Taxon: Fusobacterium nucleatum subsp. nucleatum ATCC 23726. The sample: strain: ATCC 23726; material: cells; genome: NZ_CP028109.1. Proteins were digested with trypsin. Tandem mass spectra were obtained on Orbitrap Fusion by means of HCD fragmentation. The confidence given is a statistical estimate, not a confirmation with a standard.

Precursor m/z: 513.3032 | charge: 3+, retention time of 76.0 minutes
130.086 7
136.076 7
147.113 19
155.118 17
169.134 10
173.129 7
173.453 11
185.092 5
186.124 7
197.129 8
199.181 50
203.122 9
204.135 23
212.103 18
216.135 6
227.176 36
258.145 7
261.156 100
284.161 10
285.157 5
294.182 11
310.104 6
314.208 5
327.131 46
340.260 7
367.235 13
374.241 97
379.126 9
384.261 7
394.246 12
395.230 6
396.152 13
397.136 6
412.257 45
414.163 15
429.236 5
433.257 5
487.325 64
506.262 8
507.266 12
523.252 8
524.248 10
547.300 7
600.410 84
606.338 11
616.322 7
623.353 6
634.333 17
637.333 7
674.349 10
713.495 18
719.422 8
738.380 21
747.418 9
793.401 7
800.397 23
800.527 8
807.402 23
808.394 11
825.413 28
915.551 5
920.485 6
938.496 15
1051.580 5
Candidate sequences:
  KSPVPNDSIIIIGGK, 0.99
Calculated mass: 1536.8875 Da
Share of listed intensity explained: 77%
Backbone bonds with an ion: 11 of 14
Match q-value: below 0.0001
Organism: Fusobacterium nucleatum
Observed mass: 1536.888 Da
Order not shown by the fragments: K1-S2, P3-V4, P5-N6
Peak labels:
y1-NH3	130.086
y1	147.113
int PV-CO	169.134
int SP	185.092
y2-H2O	186.124
int PV	197.129
int II-CO	199.181
y2	204.135
int PN	212.103
b2	216.135
int II	227.176
y3	261.156
int SPV	284.161
int PVP	294.182
int SII	314.208
int PND	327.131
int III	340.260
y4	374.241
a4	384.261
b4-H2O	394.246
b4-NH3	395.230
b4	412.257
int PNDS	414.163
int DSII	429.236
y5	487.325
int PVPND	523.252
y6	600.410
b6	623.353
y7	713.495
b7	738.380
y8	800.527
b8-H2O	807.402
b8-NH3	808.394
b8	825.413
y9	915.551
b9-H2O	920.485
b9	938.496
b10	1051.580